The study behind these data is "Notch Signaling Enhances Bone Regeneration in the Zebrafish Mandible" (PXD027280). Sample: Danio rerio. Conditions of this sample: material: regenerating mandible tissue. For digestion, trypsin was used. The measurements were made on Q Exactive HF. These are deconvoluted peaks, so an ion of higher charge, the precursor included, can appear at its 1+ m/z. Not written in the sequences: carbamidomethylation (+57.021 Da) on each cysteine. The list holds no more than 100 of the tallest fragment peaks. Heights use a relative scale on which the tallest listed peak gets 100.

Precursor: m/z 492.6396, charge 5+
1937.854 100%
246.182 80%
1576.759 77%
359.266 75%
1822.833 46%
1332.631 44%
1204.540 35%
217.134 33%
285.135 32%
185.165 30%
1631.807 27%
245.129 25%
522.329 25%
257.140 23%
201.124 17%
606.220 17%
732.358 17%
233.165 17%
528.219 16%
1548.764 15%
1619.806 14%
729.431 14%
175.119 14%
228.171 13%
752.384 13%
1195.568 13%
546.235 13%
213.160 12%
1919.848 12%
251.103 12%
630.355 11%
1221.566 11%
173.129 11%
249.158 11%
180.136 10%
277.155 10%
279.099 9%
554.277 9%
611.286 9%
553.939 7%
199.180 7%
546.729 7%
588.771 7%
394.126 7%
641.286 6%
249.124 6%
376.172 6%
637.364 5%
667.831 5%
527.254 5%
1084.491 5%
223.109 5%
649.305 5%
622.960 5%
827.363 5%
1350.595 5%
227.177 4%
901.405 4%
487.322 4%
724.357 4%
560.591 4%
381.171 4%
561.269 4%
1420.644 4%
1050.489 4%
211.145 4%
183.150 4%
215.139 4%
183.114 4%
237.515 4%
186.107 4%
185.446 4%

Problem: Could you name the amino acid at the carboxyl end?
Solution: Lysine, symbol K.

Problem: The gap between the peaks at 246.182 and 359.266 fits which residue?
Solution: For a gap of 113.084, the match is leucine or isoleucine (L/I), with residue mass 113.084.

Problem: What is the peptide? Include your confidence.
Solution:
1. HFNEYRDELKPFMDDYLVK	near certain

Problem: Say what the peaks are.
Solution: 180.136 = y3++ | 185.165 = LV-CO internal | 213.160 = LV internal | 217.134 = PF-CO internal | 228.171 = y2-H2O | 245.129 = PF internal | 246.182 = y2 | 249.158 = YL-CO internal | 251.103 = DY-CO internal | 257.140 = a2 | 277.155 = YL internal | 279.099 = DY internal | 285.135 = b2 | 359.266 = y3 | 376.172 = PFM internal | 381.171 = b3-H2O | 394.126 = DDY internal | 522.329 = y4 | 528.219 = b4 | 546.235 = b8++ | 606.220 = PFMDD internal | 752.384 = y6 | 1204.540 = b9 | 1332.631 = b10 | 1548.764 = a12 | 1576.759 = b12 | 1822.833 = b14 | 1919.848 = b15-H2O | 1937.854 = b15

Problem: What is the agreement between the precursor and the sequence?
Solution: Computed m/z 492.6398, giving -0.5 ppm error.